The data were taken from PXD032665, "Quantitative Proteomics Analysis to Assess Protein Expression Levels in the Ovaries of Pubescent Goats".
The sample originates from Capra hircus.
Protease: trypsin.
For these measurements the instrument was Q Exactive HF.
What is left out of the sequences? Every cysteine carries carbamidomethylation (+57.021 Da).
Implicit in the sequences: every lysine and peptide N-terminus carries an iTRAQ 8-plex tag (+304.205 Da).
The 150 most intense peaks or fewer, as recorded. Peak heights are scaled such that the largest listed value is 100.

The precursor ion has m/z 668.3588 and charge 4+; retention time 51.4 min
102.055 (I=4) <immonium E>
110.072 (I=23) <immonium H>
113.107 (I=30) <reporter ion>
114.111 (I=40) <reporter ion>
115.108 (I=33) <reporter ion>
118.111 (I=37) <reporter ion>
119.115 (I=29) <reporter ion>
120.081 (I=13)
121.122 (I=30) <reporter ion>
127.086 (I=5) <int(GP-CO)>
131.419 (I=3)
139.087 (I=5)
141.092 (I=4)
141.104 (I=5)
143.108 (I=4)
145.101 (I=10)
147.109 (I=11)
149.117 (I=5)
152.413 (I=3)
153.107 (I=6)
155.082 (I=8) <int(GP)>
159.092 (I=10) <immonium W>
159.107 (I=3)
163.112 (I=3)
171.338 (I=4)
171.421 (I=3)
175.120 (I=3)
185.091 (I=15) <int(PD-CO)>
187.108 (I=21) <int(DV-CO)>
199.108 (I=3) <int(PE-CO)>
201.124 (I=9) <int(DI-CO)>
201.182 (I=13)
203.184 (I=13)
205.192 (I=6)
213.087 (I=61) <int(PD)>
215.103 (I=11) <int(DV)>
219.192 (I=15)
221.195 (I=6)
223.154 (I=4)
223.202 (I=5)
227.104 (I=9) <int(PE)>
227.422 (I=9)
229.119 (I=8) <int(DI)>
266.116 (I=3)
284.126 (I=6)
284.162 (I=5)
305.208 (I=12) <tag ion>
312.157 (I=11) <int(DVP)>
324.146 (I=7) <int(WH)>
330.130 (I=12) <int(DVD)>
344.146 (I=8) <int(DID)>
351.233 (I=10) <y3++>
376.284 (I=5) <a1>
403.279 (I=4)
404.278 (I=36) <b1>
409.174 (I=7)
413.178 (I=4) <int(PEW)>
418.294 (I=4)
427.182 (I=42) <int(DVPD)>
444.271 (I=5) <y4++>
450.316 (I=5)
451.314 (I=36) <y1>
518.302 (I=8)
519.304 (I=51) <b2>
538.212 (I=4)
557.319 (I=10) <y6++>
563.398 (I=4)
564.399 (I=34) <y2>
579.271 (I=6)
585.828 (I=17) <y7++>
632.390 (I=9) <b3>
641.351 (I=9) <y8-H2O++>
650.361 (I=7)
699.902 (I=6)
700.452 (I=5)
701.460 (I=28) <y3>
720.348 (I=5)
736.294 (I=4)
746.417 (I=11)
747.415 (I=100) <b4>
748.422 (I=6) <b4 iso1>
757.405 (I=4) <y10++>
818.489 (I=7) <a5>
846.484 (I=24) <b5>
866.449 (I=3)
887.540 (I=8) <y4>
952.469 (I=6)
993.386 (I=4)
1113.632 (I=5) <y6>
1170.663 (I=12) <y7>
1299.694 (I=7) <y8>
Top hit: VDIDVPDVDVEGPEWHLK [0.99]
Modified residues: only the fixed ones
Bond coverage: 13 of 17
From protein: AHNAK nucleoprotein (AHNAK, A0A452EQJ4)
Protein positions: 1290-1307
Taxon: Capra hircus
Neutral mass: 2669.406 Da